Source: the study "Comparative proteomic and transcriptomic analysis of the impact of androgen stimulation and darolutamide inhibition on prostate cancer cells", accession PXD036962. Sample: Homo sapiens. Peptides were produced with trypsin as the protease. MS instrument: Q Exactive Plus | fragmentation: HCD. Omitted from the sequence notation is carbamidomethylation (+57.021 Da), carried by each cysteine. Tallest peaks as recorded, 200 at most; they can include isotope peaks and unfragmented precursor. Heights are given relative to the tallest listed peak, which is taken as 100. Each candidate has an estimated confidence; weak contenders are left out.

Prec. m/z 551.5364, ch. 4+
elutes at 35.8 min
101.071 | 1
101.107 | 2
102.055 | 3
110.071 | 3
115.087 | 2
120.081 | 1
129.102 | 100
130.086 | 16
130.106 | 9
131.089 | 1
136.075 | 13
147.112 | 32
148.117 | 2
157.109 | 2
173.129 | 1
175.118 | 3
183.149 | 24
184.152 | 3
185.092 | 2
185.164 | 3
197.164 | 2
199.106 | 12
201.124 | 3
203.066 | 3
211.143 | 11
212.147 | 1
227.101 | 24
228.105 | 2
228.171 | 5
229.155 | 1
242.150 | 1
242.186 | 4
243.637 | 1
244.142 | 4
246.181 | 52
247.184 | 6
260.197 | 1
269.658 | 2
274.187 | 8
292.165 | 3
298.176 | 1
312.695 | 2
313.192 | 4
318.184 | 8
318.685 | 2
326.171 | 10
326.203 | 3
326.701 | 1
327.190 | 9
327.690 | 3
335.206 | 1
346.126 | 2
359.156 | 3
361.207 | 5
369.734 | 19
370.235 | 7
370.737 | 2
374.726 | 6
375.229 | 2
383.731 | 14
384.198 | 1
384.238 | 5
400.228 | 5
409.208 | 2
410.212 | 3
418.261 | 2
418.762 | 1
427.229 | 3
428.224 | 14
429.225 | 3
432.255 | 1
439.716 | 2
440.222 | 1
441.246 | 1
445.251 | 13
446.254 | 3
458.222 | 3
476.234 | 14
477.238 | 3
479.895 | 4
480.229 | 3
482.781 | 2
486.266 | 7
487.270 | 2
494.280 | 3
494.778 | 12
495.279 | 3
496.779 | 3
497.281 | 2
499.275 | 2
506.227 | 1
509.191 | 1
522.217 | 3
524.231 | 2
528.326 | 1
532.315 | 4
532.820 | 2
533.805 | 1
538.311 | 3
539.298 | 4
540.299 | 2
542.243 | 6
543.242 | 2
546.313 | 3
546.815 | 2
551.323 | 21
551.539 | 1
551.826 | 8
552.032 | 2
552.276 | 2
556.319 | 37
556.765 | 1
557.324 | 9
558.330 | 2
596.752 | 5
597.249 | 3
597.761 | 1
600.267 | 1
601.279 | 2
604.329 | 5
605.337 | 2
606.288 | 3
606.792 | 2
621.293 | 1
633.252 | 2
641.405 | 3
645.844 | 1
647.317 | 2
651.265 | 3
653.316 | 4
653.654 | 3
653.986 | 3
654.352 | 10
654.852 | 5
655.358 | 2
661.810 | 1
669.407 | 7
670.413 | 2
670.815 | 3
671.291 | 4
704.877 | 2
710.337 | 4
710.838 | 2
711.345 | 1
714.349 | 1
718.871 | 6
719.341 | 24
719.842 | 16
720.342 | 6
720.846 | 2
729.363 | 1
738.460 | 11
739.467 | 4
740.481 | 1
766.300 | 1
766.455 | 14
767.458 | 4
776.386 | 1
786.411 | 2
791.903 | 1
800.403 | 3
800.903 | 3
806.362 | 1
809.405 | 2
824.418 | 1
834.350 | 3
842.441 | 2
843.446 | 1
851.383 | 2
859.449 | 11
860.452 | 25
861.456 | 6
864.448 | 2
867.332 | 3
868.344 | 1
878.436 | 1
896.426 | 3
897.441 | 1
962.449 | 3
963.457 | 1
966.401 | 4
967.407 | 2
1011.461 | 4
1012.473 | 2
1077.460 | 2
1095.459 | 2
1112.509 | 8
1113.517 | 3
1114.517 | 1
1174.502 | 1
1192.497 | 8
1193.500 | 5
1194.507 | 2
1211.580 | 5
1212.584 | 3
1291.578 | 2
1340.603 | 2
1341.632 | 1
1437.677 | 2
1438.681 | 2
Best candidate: RSPSKPLPEVTDEYKN(+0.98)DVK
Posterior probability: 99%
Modified residues: deamidation on N16
Precursor error: -0.2 ppm
Explained intensity: 69%
Backbone bonds with an ion: 16 of 18
Protein: Lupus La protein (SSB, P05455)
Residues: 91-109
Organism: Homo sapiens
Order not shown by the fragments: R1-S2, P3-S4
Interpreted peaks: y1-H2O at 129.10, y2 at 246.18, b5 at 556.32, y1 at 147.11, internal PL-CO at 183.15, internal PE at 227.10, y12^2+ at 719.34, y12^2+ isotope at 719.84, y1-NH3 at 130.09, y4 at 476.23, b7 at 766.46, b4 at 428.22, b7^2+ at 383.73, Y immonium at 136.08, internal PE-CO at 199.11, a7 at 738.46, internal PL at 211.14, internal PEV at 326.17, b12^2+ at 654.35, b6^2+ at 327.19, b5 isotope at 557.32, y1-H2O isotope at 130.11, b6-H2O^2+ at 318.18, y9 at 1112.51, y12^2+ 2nd isotope at 720.34, b13^2+ at 718.87, internal PEVTD at 542.24, y2 isotope at 247.18, b7-H2O^2+ at 374.73, b12^2+ isotope at 654.85, y5 at 604.33, y2-H2O at 228.17, y3 at 361.21, a4 at 400.23, y10 at 1211.58, y12^3+ at 479.90, b5-NH3 at 539.30, b2 at 244.14, internal PEVTDE at 671.29, b7 isotope at 767.46, b17^3+ at 653.32, y12-H2O^2+ at 710.34, a7 isotope at 739.47, y8 at 1011.46, b4-H2O at 410.21, b14^2+ at 800.40, y10^2+ at 606.29, b10^2+ at 546.31, b9^2+ at 496.78, y9 isotope at 1113.52, internal YK at 292.17, internal KN(+0.98)D at 359.16, b6^2+ isotope at 327.69, y4 isotope at 477.24, b17^3+ isotope at 653.65, y10 isotope at 1212.58, b5-H2O at 538.31, y12^3+ isotope at 480.23, b17^3+ 2nd isotope at 653.99, internal PL-CO isotope at 184.15, y7 at 896.43, E immonium at 102.06, y11^2+ at 670.82, y4-H2O at 458.22, internal YKN(+0.98)D at 522.22, b4 isotope at 429.23, b14^2+ isotope at 800.90, internal VT at 201.12, y10^2+ isotope at 606.79, b12^2+ 2nd isotope at 655.36, b7-H2O^2+ isotope at 375.23, b6-H2O^2+ isotope at 318.69, y1 isotope at 148.12, internal PE isotope at 228.11, b10^2+ isotope at 546.82, b15^2+ at 864.45, b9^2+ isotope at 497.28, b5-H2O^2+ at 269.66, y7-H2O^2+ at 439.72, y12 isotope at 1438.68, y5 isotope at 605.34, internal PEVTD isotope at 543.24, internal TDE at 346.13, b5-NH3 isotope at 540.30, y12-H2O^2+ isotope at 710.84, y12 at 1437.68, y12^2+ 3rd isotope at 720.85, internal SP at 185.09, K immonium at 101.11, b5 2nd isotope at 558.33, y8 isotope at 1012.47, prec^4+ at 551.54, internal VT-CO at 173.13, y1-NH3 isotope at 131.09, y6^2+ at 384.20, a5 at 528.33, y12-H2O^2+ 2nd isotope at 711.35, y9 2nd isotope at 1114.52, y2-NH3 at 229.16, y11-H2O^2+ at 661.81, internal PL isotope at 212.15, y7-H2O^2+ isotope at 440.22, b8^2+ at 432.26